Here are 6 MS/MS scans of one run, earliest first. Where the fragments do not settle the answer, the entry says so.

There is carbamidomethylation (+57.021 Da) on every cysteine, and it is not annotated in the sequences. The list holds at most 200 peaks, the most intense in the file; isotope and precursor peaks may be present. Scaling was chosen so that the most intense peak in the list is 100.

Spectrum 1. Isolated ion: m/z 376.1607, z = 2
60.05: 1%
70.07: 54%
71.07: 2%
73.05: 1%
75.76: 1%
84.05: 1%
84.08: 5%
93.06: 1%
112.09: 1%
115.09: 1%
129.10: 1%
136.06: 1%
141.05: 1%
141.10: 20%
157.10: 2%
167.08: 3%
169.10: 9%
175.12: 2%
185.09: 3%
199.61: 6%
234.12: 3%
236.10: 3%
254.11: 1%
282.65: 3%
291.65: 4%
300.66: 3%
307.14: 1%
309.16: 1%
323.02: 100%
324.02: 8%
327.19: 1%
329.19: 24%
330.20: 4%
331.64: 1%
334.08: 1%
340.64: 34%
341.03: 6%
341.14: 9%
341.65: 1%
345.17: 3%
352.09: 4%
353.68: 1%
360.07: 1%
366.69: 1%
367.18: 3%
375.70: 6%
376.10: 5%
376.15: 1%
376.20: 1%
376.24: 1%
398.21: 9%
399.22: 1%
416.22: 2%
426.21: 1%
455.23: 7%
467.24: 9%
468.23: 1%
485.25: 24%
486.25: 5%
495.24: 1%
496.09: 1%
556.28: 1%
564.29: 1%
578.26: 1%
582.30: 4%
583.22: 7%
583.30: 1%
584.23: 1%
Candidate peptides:
* APSS[+79.9663]PGR: high, 90%
* APS[+79.9663]SPGR: very low, 10%
Positional isomers that this scan does not fully resolve.
Cleavages seen: 4 of 6
Ions assigned (top candidate): [(175.12, "y1"), (329.19, "y3"), (583.22, "y5"), (340.64, "y6++"), (169.10, "b2"), (398.21, "y4-H3PO4"), (199.61, "y4-H3PO4++"), (485.25, "y5-H3PO4"), (582.30, "y6-H3PO4"), (291.65, "y6-H3PO4++"), (331.64, "y6-H2O++"), (141.10, "a2"), (157.10, "int(PS-CO)"), (167.08, "int(PS-H2O)"), (185.09, "int(PS)"), (334.08, "int(PSS[+79.9663]-H2O)"), (352.09, "int(PSS[+79.9663])"), (60.05, "imm S"), (70.07, "imm P"), (112.09, "imm R-NH3"), (71.07, "imm P isotope"), (330.20, "y3 isotope"), (341.14, "y6++ isotope"), (341.65, "y6++ 2nd isotope"), (399.22, "y4-H3PO4 isotope"), (486.25, "y5-H3PO4 isotope"), (583.30, "y6-H3PO4 isotope"), (584.23, "y5 isotope")]

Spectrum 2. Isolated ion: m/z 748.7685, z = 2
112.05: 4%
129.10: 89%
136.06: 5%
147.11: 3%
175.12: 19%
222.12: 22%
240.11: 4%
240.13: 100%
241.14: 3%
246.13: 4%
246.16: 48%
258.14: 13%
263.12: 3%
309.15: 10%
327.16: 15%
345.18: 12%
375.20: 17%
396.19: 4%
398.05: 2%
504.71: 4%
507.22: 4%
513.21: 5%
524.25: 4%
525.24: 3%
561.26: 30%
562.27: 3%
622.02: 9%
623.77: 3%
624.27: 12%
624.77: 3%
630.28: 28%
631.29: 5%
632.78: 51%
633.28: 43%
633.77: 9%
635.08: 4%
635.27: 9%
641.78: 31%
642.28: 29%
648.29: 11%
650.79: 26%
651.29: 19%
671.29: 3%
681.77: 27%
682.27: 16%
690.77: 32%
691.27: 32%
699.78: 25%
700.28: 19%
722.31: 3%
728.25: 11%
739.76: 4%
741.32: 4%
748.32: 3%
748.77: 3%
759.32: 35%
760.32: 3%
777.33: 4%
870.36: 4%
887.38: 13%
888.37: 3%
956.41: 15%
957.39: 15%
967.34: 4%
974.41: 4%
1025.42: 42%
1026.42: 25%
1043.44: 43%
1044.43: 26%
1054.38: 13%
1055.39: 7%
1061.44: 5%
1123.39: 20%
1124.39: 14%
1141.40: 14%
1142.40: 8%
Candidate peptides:
* EKSS[+79.9663]QES[+79.9663]GEEAR: high, 90%
* EKS[+79.9663]SQES[+79.9663]GEEAR: very low, 5%
Positional isomers that this scan does not fully resolve.
Cleavages seen: 7 of 11
Ions assigned (top candidate): [(175.12, "y1"), (246.16, "y2"), (375.20, "y3"), (561.26, "y5"), (728.25, "y6"), (258.14, "b2"), (345.18, "b3"), (630.28, "y6-H3PO4"), (759.32, "y7-H3PO4"), (887.38, "y8-H3PO4"), (967.34, "y8-H2O"), (1054.38, "y9-H3PO4"), (1141.40, "y10-H3PO4"), (240.13, "b2-H2O"), (327.16, "b3-H2O"), (699.78, "precursor-H3PO4++"), (739.76, "precursor-H2O++"), (748.77, "precursor++"), (241.14, "b2-H2O isotope"), (562.27, "y5 isotope"), (631.29, "y6-H3PO4 isotope"), (700.28, "precursor-H3PO4++ isotope"), (760.32, "y7-H3PO4 isotope"), (888.37, "y8-H3PO4 isotope"), (1055.39, "y9-H3PO4 isotope")]

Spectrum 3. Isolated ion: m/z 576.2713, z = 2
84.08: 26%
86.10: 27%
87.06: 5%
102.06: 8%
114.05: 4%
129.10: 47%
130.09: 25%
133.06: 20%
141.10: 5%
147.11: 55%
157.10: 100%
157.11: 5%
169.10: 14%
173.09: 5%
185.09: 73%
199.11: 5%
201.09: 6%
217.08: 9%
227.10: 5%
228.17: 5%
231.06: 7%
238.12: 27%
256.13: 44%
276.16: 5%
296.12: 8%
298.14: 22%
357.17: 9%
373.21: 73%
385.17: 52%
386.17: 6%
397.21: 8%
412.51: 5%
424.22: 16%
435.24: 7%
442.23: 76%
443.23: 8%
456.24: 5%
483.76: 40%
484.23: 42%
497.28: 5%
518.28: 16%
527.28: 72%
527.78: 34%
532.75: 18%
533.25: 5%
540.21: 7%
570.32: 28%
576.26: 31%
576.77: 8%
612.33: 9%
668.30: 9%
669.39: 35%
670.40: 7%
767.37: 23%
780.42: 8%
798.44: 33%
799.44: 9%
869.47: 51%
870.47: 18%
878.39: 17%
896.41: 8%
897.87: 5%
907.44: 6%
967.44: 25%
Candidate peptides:
* SPAEVKS[+79.9663]PEK: very high, 99%
Cleavages seen: 9 of 9
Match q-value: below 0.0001
Ions assigned: [(147.11, "y1"), (276.16, "y2"), (373.21, "y3"), (540.21, "y4"), (668.30, "y5"), (767.37, "y6"), (896.41, "y7"), (967.44, "y8"), (532.75, "y9++"), (185.09, "b2"), (256.13, "b3"), (385.17, "b4"), (484.23, "b5"), (612.33, "b6"), (129.10, "y1-H2O"), (130.09, "y1-NH3"), (442.23, "y4-H3PO4"), (570.32, "y5-H3PO4"), (669.39, "y6-H3PO4"), (798.44, "y7-H3PO4"), (878.39, "y7-H2O"), (869.47, "y8-H3PO4"), (435.24, "y8-H3PO4++"), (483.76, "y9-H3PO4++"), (238.12, "b3-H2O"), (157.10, "a2"), (357.17, "a4"), (456.24, "a5"), (527.28, "precursor-H3PO4++"), (141.10, "int(PA-CO)"), (169.10, "int(PA)"), (173.09, "int(AE-CO)"), (199.11, "int(PE-CO)"), (201.09, "int(AE)"), (227.10, "int(PE)"), (228.17, "int(VK)"), (298.14, "int(PAE)"), (397.21, "int(PAEV)"), (84.08, "imm K-NH3"), (102.06, "imm E"), (386.17, "b4 isotope"), (443.23, "y4-H3PO4 isotope"), (527.78, "precursor-H3PO4++ isotope"), (533.25, "y9++ isotope"), (670.40, "y6-H3PO4 isotope"), (799.44, "y7-H3PO4 isotope"), (870.47, "y8-H3PO4 isotope")]

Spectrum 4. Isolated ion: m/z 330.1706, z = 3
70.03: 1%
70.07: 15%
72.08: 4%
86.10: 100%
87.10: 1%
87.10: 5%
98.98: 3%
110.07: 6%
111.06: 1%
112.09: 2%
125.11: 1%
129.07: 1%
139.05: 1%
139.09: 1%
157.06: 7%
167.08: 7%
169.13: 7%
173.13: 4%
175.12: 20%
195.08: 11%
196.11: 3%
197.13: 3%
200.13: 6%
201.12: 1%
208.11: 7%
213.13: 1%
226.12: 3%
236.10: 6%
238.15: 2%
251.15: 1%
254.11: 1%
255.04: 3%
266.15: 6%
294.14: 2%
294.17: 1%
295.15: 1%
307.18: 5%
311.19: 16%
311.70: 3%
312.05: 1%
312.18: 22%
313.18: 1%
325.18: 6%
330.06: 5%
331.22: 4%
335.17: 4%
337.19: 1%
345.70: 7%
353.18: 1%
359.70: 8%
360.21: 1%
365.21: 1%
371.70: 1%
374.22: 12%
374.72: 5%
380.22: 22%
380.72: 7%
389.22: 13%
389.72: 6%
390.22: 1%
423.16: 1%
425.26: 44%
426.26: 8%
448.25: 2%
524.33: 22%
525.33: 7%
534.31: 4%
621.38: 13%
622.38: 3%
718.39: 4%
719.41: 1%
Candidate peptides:
* LSS[+79.9663]PVLHR: very high, 99%
Cleavages seen: 6 of 7
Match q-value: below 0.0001
Ions assigned: [(175.12, "y1"), (312.18, "y2"), (425.26, "y3"), (213.13, "y3++"), (524.33, "y4"), (621.38, "y5"), (311.19, "y5++"), (201.12, "b2"), (295.15, "y2-NH3"), (345.70, "y6-H3PO4++"), (389.22, "y7-H3PO4++"), (173.13, "a2"), (169.13, "int(PV-CO)"), (197.13, "int(PV)"), (251.15, "int(LH)"), (255.04, "int(SS[+79.9663])"), (70.07, "imm P"), (72.08, "imm V"), (86.10, "imm L/I"), (110.07, "imm H"), (112.09, "imm R-NH3"), (87.10, "imm L/I isotope"), (311.70, "y5++ isotope"), (389.72, "y7-H3PO4++ isotope"), (390.22, "y7-H3PO4++ 2nd isotope"), (426.26, "y3 isotope"), (525.33, "y4 isotope"), (622.38, "y5 isotope")]

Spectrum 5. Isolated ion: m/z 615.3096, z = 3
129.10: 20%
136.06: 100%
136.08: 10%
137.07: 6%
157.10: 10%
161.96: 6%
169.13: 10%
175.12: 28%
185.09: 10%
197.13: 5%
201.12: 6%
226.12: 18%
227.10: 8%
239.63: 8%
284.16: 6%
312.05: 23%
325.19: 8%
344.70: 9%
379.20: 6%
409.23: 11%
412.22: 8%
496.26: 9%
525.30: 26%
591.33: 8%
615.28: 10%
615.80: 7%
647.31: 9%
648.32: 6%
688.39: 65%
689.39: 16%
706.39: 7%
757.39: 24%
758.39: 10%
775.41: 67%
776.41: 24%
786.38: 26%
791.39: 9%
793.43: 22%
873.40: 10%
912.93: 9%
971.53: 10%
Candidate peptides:
* SPQVLYSPVSPLS[+79.9663]PHR: very high, 99%
Cleavages seen: 8 of 15
Ions assigned: [(175.12, "y1"), (409.23, "y3"), (786.38, "y6"), (873.40, "y7"), (185.09, "b2"), (412.22, "b4"), (525.30, "b5"), (775.41, "b7"), (971.53, "b9"), (239.63, "y4-H3PO4++"), (591.33, "y5-H3PO4"), (688.39, "y6-H3PO4"), (344.70, "y6-H3PO4++"), (757.39, "b7-H2O"), (157.10, "a2"), (169.13, "int(PV-CO)"), (197.13, "int(PV)"), (226.12, "int(PQ)"), (284.16, "int(SPV)"), (325.19, "int(PQV)"), (136.08, "imm Y"), (689.39, "y6-H3PO4 isotope"), (758.39, "b7-H2O isotope"), (776.41, "b7 isotope")]

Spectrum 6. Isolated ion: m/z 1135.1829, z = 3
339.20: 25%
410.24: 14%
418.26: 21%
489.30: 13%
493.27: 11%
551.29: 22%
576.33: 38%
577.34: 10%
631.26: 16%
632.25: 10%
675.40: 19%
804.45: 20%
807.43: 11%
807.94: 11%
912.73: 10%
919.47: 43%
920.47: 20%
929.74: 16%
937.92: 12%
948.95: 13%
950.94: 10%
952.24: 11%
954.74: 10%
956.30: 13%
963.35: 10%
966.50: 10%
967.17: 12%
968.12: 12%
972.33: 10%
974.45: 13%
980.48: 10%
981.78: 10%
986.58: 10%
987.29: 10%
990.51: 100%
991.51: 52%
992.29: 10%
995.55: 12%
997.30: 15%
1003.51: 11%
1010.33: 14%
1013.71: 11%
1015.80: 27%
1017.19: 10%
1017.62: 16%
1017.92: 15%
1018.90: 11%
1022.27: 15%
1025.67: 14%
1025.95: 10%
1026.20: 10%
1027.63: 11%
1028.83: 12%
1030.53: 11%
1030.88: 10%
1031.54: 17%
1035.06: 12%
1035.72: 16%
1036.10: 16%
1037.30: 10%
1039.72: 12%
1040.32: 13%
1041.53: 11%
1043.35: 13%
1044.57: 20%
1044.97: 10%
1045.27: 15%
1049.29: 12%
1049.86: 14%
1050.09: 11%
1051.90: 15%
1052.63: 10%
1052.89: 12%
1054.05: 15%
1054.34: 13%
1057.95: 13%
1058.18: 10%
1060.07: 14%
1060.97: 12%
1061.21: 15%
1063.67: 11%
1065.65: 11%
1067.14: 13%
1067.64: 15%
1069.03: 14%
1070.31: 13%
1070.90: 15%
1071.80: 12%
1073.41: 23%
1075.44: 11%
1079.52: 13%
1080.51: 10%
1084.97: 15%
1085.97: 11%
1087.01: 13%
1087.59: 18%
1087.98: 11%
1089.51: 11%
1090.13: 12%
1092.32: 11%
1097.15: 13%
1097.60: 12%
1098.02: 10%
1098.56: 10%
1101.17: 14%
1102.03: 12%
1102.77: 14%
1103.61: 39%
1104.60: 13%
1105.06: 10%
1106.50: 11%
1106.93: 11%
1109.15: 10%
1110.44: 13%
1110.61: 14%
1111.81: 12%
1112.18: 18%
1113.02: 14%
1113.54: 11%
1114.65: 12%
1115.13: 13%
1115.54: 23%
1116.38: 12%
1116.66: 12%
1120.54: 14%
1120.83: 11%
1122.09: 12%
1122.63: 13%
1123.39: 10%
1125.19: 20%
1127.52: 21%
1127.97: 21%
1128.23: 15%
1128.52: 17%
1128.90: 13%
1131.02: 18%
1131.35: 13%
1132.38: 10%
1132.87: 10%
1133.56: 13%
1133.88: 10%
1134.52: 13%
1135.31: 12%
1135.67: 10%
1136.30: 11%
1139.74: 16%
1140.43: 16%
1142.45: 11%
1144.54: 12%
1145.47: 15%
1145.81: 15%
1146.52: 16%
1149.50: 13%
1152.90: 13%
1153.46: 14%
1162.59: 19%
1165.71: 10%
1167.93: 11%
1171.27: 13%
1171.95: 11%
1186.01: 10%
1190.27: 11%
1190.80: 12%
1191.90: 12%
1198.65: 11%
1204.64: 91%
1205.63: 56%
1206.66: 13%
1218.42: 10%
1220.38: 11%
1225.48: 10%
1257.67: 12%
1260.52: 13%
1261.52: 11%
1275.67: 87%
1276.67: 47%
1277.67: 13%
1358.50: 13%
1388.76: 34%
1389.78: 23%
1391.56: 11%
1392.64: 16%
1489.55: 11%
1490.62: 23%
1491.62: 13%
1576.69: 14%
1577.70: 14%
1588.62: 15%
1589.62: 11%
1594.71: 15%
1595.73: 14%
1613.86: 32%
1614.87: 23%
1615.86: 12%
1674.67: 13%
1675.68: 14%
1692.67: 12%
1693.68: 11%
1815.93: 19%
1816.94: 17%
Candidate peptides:
* HLSNVS[+79.9663]S[+79.9663]TGSIDMVDSPQLATLADEVSASLAK: very low, 25%
* HLS[+79.9663]NVSS[+79.9663]TGSIDMVDSPQLATLADEVSASLAK: very low, 15%
* HLS[+79.9663]NVS[+79.9663]STGSIDMVDSPQLATLADEVSASLAK: very low, 10%
* HLSNVS[+79.9663]STGS[+79.9663]IDMVDSPQLATLADEVSASLAK: very low, 10%
Positional isomers that this scan does not fully resolve.
Ions assigned (top candidate): [(418.26, "y4"), (489.30, "y5"), (576.33, "y6"), (675.40, "y7"), (804.45, "y8"), (919.47, "y9"), (990.51, "y10"), (1204.64, "y12"), (1275.67, "y13"), (1388.76, "y14"), (1613.86, "y16"), (807.43, "y16++"), (1815.93, "y18"), (551.29, "b5"), (1043.35, "b9"), (1358.50, "b12"), (1489.55, "b13"), (1588.62, "b14"), (1257.67, "y13-H2O"), (1260.52, "b12-H3PO4"), (1391.56, "b13-H3PO4"), (1490.62, "b14-H3PO4"), (1692.67, "b16-H3PO4"), (1142.45, "b21-NH3++"), (339.20, "int(PQL)"), (410.24, "int(PQLA)"), (577.34, "y6 isotope"), (807.94, "y16++ isotope"), (991.51, "y10 isotope"), (1205.63, "y12 isotope"), (1261.52, "b12-H3PO4 isotope"), (1276.67, "y13 isotope"), (1277.67, "y13 2nd isotope"), (1491.62, "b14-H3PO4 isotope"), (1589.62, "b14 isotope"), (1614.87, "y16 isotope"), (1693.68, "b16-H3PO4 isotope"), (1816.94, "y18 isotope")]

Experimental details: Organisms in this study: Macaca mulatta and Rattus norvegicus. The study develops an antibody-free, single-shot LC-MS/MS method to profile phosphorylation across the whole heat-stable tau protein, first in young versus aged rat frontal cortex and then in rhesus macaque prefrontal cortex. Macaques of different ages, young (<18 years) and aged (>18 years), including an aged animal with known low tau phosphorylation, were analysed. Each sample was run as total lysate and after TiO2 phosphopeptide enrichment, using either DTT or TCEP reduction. The sample: material: dorsolateral prefrontal cortex; time: 15.5 years of age; age group: young; extract: heat-stable fraction, TiO2 phosphopeptide enrichment. Protein digestion was performed with trypsin. The mass spectrometer used for acquisition was Q Exactive.